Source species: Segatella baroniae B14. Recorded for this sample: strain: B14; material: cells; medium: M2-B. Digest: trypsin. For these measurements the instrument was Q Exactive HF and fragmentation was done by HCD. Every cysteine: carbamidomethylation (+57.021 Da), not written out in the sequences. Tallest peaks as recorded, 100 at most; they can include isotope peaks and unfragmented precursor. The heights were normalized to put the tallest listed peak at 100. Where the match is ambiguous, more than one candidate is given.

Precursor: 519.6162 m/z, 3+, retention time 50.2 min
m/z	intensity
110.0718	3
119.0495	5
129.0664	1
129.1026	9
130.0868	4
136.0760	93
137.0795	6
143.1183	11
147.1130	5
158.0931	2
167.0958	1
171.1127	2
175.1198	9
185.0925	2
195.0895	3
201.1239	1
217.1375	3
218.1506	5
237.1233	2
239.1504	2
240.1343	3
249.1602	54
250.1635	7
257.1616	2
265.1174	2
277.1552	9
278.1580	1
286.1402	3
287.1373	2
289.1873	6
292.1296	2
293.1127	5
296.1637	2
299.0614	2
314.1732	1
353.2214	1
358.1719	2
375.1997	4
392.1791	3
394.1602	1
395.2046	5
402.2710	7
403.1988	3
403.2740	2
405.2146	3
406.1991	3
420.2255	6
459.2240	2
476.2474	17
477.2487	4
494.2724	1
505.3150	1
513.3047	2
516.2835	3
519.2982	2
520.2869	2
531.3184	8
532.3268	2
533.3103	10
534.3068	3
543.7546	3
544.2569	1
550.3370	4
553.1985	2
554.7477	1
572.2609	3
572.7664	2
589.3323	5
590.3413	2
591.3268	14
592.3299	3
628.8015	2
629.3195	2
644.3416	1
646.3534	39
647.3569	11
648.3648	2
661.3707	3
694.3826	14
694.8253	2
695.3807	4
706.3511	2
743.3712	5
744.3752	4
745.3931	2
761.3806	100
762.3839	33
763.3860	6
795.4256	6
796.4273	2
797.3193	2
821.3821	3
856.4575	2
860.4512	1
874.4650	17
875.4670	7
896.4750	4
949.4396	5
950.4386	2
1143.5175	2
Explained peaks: 147.11 [y1+ +K] | 218.15 [y2+ +A] | 289.19 [y3+ +A] | 402.27 [y4+ +L] | 531.32 [y5+ +E] | 694.38 [y6+ +Y] | 795.43 [y7+ +T] | 896.48 [y8+ +T] | 257.16 [b2+ +KQ] | 420.23 [b3+ +Y] | 533.31 [b4+ +L] | 661.37 [b5+ +Q] | 129.10 [y1-H2O+] | 130.09 [y1-NH3+] | 201.12 [y2-NH3+] | 513.30 [y5-H2O+] | 239.15 [b2-H2O+] | 240.13 [b2-NH3+] | 403.20 [b3-NH3+] | 516.28 [b4-NH3+] | 644.34 [b5-NH3+] | 745.39 [b6-NH3+] | 505.32 [a4+] | 296.16 [int. ELA-H2O] | 314.17 [int. ELA] | 394.16 [int. TYE] | 405.21 [int. QYL] | 406.20 [int. YEL] | 136.08 [Imm-Y] | 137.08 [Imm-Y isotope] | 403.27 [y4+ isotope] | 532.33 [y5+ isotope] | 695.38 [y6+ isotope] | 796.43 [y7+ isotope]
Likeliest peptide: KQYLQTTYELAAK
ID confidence: high
Modified residues: none
Elemental formula: C71H113N17O22
Calculated mass: 1555.8246 Da
Explained intensity: 33%
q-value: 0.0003
Protein's organism: Segatella baroniae
Neutral mass: 1555.827 Da
Residues the ladder does not order: K1-Q2
Another precursor seems to contribute: GIMIGHQDDPVYGR (3+), giving 171.11 [b2+] | 175.12 [y1+] | 395.20 [y3+] | 494.27 [y4+] | 591.33 [y5+] | 706.35 [y6+] | 821.38 [y7+] | 949.44 [y8+] | 1143.52 [y10+]